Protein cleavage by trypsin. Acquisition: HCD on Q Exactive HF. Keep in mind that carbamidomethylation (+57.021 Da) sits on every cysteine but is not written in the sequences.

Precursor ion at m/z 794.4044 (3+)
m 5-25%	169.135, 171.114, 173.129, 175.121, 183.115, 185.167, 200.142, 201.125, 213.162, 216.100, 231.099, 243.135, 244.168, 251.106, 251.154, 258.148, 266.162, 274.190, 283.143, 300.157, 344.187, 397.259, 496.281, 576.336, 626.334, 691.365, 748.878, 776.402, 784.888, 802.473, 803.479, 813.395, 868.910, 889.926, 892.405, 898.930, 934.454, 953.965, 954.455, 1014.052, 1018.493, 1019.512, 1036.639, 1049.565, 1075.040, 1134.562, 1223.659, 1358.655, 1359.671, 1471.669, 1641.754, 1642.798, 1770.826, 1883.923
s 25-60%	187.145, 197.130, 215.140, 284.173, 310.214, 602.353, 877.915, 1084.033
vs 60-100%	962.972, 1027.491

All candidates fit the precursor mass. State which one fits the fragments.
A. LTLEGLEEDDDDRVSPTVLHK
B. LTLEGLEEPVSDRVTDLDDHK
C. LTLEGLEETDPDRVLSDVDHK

Answer: A, LTLEGLEEDDDDRVSPTVLHK. Number of matched b and y ions: 14 for A, 10 for B and 12 for C.

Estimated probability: 0.99
What each peak is: 962.972 [y17²⁺]; 1027.491 [y18²⁺]; 215.140 [b2]; 1084.033 [y19²⁺]; 187.145 [a2]; 877.915 [y15²⁺]; 310.214 [b3-H2O]; 284.173 [y2]; 197.130 [b2-H2O]; 813.395 [y14²⁺]; 1018.493 [y18-H2O²⁺]; 954.455 [y17-NH3²⁺]; 1134.562 [y20²⁺]; 300.157 [int(LEG)]; 953.965 [y17-H2O²⁺]; 243.135 [int(LE)]; 934.454 [y16²⁺]; 397.259 [y3]; 868.910 [y15-H2O²⁺]; 266.162 [y2-H2O]; 201.125 [int(TV)]; 748.878 [y13²⁺]; 576.336 [y10²⁺]; 173.129 [int(TV-CO)]; 171.114 [int(GL)]; 185.167 [int(VL-CO)]; 691.365 [y12²⁺]; 1075.040 [y19-H2O²⁺]; 183.115 [int(TV-H2O)]; 213.162 [int(VL)]; 344.187 [int(TLE)]; 496.281 [b5-H2O]; 251.154 [int(LH)]; 1036.639 [y9]